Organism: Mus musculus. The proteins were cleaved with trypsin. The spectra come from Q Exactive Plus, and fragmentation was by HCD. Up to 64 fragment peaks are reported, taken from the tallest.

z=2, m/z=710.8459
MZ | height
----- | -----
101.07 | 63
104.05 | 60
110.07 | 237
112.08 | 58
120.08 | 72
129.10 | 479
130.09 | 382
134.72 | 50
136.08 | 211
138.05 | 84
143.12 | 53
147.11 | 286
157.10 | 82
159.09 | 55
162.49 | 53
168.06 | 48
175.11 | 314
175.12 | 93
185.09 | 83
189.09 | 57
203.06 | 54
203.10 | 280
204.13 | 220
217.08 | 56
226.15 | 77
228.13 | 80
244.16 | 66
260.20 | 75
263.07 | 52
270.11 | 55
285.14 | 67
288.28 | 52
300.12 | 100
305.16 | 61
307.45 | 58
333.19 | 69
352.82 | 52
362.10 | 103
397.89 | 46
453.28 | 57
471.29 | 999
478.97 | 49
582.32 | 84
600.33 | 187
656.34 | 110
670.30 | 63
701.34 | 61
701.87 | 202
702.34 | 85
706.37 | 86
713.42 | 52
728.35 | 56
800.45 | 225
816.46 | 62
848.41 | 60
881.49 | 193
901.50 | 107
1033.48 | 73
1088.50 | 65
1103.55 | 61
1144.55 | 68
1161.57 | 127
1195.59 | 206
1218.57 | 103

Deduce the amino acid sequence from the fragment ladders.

The precursor at m/z 710.8459, charge 2+, has a neutral mass of 1419.677 Da.

y ions in order from the C-terminus, measured from water plus a proton (19.018):
y1 147.11: +128.09 = K
y2 204.13: +57.02 = G
y ion 471.29: +267.16 = residues left unassigned
y ion 600.33: +129.04 = E
y ion 713.42: +113.09 = L/I
y ion 800.45: +87.03 = S
y ion 901.50: +101.05 = T
y ion 1103.55: +202.05 = a gap that could be D + S
y ion 1218.57: +115.02 = D
How far from the last y ion to MH+? 202.11 = perhaps T + T

From these steps alone: <202.11>D<202.05>TSLE<267.16>GK. Each L may be isoleucine.

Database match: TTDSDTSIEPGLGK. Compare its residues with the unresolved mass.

202.11 = TT (calculated 202.095)
202.05 = SD (calculated 202.059)
267.16 = PGL (calculated 267.158)
The whole peptide comes to 1419.673 Da, against 1419.677 measured.

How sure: high, 99%
Fragment matches:
mz,ion
147.11,y1 +K
204.13,y2 +G
471.29,y5 +PGL
600.33,y6 +E
713.42,y7 +I
800.45,y8 +S
901.50,y9 +T
1103.55,y11 +SD
1218.57,y12 +D
203.10,b2 +TT
129.10,y1-H2O
130.09,y1-NH3
582.32,y6-H2O
185.09,b2-H2O
300.12,b3-H2O
175.11,a2
189.09,internal-TS
203.06,internal-DS
217.08,internal-TD
228.13,internal-GLG